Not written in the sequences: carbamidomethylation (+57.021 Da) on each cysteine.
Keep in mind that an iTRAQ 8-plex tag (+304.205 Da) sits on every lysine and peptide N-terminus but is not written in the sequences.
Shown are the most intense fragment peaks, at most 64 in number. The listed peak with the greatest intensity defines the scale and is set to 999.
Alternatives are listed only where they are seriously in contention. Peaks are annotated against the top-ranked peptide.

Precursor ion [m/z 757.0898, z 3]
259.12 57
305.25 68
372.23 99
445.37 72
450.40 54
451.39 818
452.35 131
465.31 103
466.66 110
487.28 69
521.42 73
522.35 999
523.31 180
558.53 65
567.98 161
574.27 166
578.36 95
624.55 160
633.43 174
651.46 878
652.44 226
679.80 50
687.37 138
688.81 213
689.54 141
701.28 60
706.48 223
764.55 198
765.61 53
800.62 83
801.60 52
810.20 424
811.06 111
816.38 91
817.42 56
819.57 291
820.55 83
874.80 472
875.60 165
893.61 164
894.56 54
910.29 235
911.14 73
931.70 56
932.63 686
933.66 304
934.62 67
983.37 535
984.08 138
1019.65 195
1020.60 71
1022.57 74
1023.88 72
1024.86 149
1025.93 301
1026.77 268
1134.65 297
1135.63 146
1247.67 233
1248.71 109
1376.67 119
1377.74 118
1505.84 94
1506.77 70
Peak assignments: 451.39 = y1+ +K; 522.35 = y2+ +A; 651.46 = y3+ +E; 764.55 = y4+ +L; 893.61 = y5+ +E; 1022.57 = y6+ +E; 465.31 = b1+ +C; 578.36 = b2+ +L; 706.48 = b3+ +Q; 819.57 = b4+ +L; 932.63 = b5+ +L; 1019.65 = b6+ +S; 1134.65 = b7+ +D; 567.98 = b7++; 1247.67 = b8+ +L; 624.55 = b8++; 1376.67 = b9+ +E; 688.81 = b9++; 1505.84 = b10+ +E; 810.20 = b11++ +L; 874.80 = b12++ +E; 910.29 = b13++ +A; 633.43 = y3-H2O+; 452.35 = y1+ M+1; 523.31 = y2+ M+1; 652.44 = y3+ M+1; 765.61 = y4+ M+1; 820.55 = b4+ M+1; 894.56 = y5+ M+1; 933.66 = b5+ M+1; 1020.60 = b6+ M+1; 1248.71 = b8+ M+1; 1377.74 = b9+ M+1; 1506.77 = b10+ M+1
Assignment: CLQLLSDLEELEAK
Match confidence: 0.99
Mods: only the fixed ones
Error: -0.9 ppm
Bond coverage: 13 of 13
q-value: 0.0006
Protein match: Vacuolar ATPase assembly protein VMA22 (Ccdc115, F7FFC1)
Residues: 14-27
Residues the ladder does not order: none

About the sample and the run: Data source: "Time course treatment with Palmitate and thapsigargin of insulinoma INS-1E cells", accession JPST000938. The origin of the sample is Rattus rattus. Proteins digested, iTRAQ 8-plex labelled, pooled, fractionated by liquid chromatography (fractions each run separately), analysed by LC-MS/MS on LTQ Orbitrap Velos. Cleavage enzyme: trypsin. Precursors were fragmented using CID; instrument: LTQ Orbitrap Velos. Fragment tolerance: 0.5 m/z.